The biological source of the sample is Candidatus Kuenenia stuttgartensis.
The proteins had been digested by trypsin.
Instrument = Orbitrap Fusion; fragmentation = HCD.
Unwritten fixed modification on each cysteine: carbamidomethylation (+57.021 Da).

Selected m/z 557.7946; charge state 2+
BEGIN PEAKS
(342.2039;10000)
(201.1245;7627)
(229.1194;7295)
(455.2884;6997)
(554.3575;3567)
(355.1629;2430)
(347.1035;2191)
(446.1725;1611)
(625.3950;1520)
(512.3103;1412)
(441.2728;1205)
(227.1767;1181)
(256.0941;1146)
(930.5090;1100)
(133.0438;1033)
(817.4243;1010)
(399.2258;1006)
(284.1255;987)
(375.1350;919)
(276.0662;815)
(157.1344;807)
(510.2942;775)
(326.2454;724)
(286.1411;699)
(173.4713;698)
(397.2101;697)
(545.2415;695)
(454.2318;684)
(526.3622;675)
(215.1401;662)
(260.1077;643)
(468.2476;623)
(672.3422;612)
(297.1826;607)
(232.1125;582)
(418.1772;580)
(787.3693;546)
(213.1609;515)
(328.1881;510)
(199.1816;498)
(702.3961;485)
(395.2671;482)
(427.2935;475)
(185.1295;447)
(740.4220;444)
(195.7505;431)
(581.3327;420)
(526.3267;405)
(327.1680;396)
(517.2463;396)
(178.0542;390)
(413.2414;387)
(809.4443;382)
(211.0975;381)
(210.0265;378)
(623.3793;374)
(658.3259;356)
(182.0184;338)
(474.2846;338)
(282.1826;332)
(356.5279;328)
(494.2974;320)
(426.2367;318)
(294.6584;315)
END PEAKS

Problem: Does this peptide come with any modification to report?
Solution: No, there is none to report.

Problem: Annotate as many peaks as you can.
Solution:
215.1401 y2
229.1194 b2
342.2039 b3
455.2884 b4
554.3575 b5
625.3950 b6
740.4220 b7
201.1245 a2
427.2935 a4
526.3622 a5
199.1816 int(IL-CO)
213.1609 int(LV)
227.1767 int(IL)
232.1125 int(CV-CO)
260.1077 int(CV)
276.0662 int(DC)
286.1411 int(VAD)
326.2454 int(LLV)
347.1035 int(ADC)
375.1350 int(DCV)
399.2258 int(LVAD)
446.1725 int(VADC)
133.0438 imm C(cam)

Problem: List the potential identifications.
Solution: DILLVADCVP
Chance of being right: 99%